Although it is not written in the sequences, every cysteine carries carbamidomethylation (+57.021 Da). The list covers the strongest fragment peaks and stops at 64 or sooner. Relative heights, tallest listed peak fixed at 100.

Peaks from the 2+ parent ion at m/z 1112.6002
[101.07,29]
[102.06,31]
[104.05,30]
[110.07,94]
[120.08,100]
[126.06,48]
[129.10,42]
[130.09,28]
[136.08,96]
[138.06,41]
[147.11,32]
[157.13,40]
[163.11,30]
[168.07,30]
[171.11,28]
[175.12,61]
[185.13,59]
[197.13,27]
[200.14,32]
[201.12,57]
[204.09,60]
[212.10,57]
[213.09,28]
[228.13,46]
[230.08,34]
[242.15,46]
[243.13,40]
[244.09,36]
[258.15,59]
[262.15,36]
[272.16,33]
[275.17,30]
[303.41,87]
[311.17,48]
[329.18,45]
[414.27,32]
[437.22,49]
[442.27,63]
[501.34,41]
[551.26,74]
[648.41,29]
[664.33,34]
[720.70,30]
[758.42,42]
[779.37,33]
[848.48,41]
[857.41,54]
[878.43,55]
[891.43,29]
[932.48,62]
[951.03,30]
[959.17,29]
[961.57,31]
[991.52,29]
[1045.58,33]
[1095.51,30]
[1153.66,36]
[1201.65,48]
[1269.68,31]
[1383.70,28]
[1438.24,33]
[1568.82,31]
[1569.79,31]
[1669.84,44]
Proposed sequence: ALISGITGQDGSYLAEFLLQK
Assignment confidence: 99%
Elemental formula: C101H162N24O32 | Theoretical neutral mass: 2223.1787 Da | Error: +3.2 ppm | Share of listed intensity explained: 35% | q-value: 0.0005 | Stretches of unproven order: A1-L2, I3-G5, G8-Q9, D10-Y13, A15-E16
Explained peaks:
imm. Q 101.07
imm. E 102.06
imm. F 120.08
y1-H2O 129.10
y1-NH3 130.09
imm. Y 136.08
y1 147.11
a2 157.13
b2 185.13
y2-NH3 258.15
int(GIT) 272.16
y2 275.17
int(GITG) 329.18
a5 414.27
b5 442.27
y4 501.34
y5 648.41
y7 848.48
y8 961.57
y12 1383.70
y14 1568.82
y15 1669.84

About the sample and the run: The protease used was trypsin. Precursor fragmentation: HCD.